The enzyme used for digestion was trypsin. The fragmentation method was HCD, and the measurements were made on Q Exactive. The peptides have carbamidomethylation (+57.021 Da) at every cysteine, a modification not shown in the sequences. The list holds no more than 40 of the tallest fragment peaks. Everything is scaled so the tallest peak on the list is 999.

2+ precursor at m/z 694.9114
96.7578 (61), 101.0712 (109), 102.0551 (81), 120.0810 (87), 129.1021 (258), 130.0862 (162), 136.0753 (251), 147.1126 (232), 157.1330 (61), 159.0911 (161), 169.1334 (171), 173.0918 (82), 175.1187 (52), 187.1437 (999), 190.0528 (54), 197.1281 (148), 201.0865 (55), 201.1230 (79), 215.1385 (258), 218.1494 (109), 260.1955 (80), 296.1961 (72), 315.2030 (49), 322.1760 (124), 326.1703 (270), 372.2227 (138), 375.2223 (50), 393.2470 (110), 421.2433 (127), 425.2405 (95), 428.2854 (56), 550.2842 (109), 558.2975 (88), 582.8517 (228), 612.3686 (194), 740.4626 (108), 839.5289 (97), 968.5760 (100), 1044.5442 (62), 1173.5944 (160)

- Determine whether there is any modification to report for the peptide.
  Yes, namely cyclisation to pyroglutamate on the N-terminus.

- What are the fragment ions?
  147.11 is y1 | 218.15 is y2 | 428.29 is y4 | 612.37 is y6 | 740.46 is y7 | 839.53 is y8 | 968.58 is y9 | 582.85 is y11^2 | 322.18 is b3 | 421.24 is b4 | 550.28 is b5 | 129.10 is y1-H2O | 130.09 is y1-NH3 | 201.12 is y2-NH3 | 197.13 is a2 | 393.25 is a4 | 326.17 is internal PVE | 425.24 is internal PVEV | 101.07 is immonium Q | 102.06 is immonium E

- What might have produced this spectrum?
  [Gln->pyro-Glu]-QLPVEVKPSPLAK (prob. 99%)

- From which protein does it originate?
  non-specific serine/threonine protein kinase (TRIADDRAFT_52215, B3RM32, Trichoplax adhaerens), residues 116 to 128.

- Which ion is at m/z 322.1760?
  Peak at m/z 322.1760, assigned b3: the first 3 residues (QLP), charge 1+.